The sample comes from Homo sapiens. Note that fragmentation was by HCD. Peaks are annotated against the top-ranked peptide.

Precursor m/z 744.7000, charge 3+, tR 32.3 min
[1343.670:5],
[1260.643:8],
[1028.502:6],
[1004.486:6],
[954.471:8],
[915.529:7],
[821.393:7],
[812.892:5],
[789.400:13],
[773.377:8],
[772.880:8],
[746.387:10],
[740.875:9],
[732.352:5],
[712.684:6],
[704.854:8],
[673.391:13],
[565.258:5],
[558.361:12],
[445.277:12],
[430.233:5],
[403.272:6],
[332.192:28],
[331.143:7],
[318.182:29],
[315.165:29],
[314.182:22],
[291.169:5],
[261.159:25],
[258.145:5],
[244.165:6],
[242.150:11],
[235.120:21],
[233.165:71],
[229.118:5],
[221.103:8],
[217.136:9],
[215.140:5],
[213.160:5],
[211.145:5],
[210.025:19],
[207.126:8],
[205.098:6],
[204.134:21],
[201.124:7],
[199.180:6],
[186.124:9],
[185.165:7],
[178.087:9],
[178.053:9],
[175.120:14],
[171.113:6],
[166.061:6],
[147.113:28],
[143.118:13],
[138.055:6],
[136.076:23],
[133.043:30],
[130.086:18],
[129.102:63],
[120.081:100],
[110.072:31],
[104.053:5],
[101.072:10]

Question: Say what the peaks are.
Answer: {"Imm-Q": 101.07, "Imm-M": 104.05, "Imm-H": 110.07, "Imm-F": 120.08, "y1-H2O": 129.10, "y1-NH3": 130.09, "Imm-C(cam)": 133.04, "int. GI-CO": 143.12, "y1": 147.11, "int. GI": 171.11, "y2-H2O": 186.12, "int. DL-CO": 201.12, "y2": 204.13, "int. FG": 205.10, "int. PH-CO": 207.13, "int. DL": 229.12, "a2": 233.17, "int. PH": 235.12, "int. IQ": 242.15, "b2": 261.16, "y3-H2O": 314.18, "y3-NH3": 315.17, "b3": 318.18, "int. GIC[+57.0215]": 331.14, "y3": 332.19, "y4": 445.28, "y5": 558.36, "y6": 673.39, "y13-CH4SO^2+": 740.88, "y13^2+": 772.88, "y13^2+ iso1": 773.38, "y14-CH4SO^2+": 789.40, "y14-NH3^2+": 812.89, "y14^2+": 821.39, "y8": 915.53, "y11": 1260.64}

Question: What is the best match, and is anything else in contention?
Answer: IFGIC[+57.0215]PHM[+15.9949]TEDNKDLIQGK (confidence 99%)